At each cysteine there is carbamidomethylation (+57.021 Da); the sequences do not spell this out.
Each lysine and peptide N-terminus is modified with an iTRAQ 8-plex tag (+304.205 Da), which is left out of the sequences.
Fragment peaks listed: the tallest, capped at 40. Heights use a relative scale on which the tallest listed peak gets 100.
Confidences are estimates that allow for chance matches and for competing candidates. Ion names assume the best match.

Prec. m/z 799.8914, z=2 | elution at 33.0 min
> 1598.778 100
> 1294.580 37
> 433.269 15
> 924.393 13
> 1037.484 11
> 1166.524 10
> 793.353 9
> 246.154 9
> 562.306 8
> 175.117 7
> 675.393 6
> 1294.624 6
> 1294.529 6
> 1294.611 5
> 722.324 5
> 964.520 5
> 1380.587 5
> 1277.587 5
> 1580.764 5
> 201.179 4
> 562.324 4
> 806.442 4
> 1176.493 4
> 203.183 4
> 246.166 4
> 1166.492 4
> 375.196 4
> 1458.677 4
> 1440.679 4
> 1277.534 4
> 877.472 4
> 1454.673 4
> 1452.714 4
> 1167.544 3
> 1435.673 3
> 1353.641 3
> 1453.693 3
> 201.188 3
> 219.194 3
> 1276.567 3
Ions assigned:
| m/z | ion |
|---|---|
| 1598.78 | p |
| 433.27 | b1 |
| 924.39 | y8 |
| 1037.48 | y9 |
| 1166.52 | y10 |
| 793.35 | y7 |
| 246.15 | y2 |
| 562.31 | b2 |
| 175.12 | y1 |
| 675.39 | b3 |
| 722.32 | y6 |
| 964.52 | b6 |
| 806.44 | b4 |
| 375.20 | y3 |
| 877.47 | b5 |
| 1353.64 | b9 |
Possible identities:
  QELMASMEEAR (confident)
Modified residues: only the fixed ones
Elemental formula: C58[13C]7H111N18[15N]O23S2
Share of listed intensity explained: 62%
Backbone bonds with an ion: 9 of 10
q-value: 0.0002
From protein: Plectin (Plec, Q9QXS1)
Precursor neutral mass: 1597.768 Da

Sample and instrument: Organism(s): Mus musculus. Digest: trypsin. Instrument of acquisition: TripleTOF 5600.